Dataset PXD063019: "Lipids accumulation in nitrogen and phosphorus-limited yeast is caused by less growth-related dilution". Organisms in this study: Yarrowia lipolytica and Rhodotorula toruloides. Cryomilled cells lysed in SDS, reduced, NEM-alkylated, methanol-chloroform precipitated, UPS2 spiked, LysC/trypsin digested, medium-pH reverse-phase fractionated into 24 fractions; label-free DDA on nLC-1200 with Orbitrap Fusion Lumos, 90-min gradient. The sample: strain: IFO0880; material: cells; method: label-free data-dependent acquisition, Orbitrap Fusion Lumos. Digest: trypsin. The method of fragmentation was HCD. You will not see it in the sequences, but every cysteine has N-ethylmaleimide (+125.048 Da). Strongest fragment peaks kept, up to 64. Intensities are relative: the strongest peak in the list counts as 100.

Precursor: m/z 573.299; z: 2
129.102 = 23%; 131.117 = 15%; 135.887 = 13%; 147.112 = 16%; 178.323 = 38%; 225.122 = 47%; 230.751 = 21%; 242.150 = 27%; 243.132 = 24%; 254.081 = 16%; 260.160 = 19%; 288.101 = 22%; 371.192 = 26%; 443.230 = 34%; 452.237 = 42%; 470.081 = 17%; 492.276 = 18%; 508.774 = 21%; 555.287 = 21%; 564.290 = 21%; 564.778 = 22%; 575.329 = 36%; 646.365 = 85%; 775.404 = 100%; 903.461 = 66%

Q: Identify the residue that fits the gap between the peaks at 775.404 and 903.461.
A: The distance between the peaks is 128.057, which fits the residue mass of glutamine (Q), 128.059.

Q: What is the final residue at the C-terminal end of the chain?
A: Lysine, i.e. K.

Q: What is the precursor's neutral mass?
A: Take the m/z, subtract 1.00728, multiply what remains by 2, and you get 1144.583 Da.

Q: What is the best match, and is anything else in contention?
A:
  [Acetyl]-SLQEASNARK - near certain

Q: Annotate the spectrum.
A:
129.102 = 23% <y1-H2O+>; 131.117 = 15% <?>; 135.887 = 13% <?>; 147.112 = 16% <y1+>; 178.323 = 38% <?>; 225.122 = 47% <b2-H2O+>; 230.751 = 21% <?>; 242.150 = 27% <internal LQ>; 243.132 = 24% <b2+>; 254.081 = 16% <?>; 260.160 = 19% <?>; 288.101 = 22% <?>; 371.192 = 26% <b3+>; 443.230 = 34% <y8-H2O++>; 452.237 = 42% <y8++>; 470.081 = 17% <?>; 492.276 = 18% <?>; 508.774 = 21% <y9++>; 555.287 = 21% <?>; 564.290 = 21% <prec-H2O++>; 564.778 = 22% <prec-NH3++>; 575.329 = 36% <y5+>; 646.365 = 85% <y6+>; 775.404 = 100% <y7+>; 903.461 = 66% <y8+>

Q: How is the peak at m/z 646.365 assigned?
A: The ion at m/z 646.365 is y6+, corresponding to the last 6 residues (ASNARK), charge 1+.

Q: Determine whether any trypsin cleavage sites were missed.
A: Missed cleavage count: 1; located after R9.

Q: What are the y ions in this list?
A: y1, y5, y6, y7, y8 and y9.

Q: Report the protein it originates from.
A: Cwf18 pre-mRNA splicing factor-domain containing protein (FGENESH: predicted gene_7.186, A0A0K3CHC8, Rhodotorula toruloides), residues 2 to 11.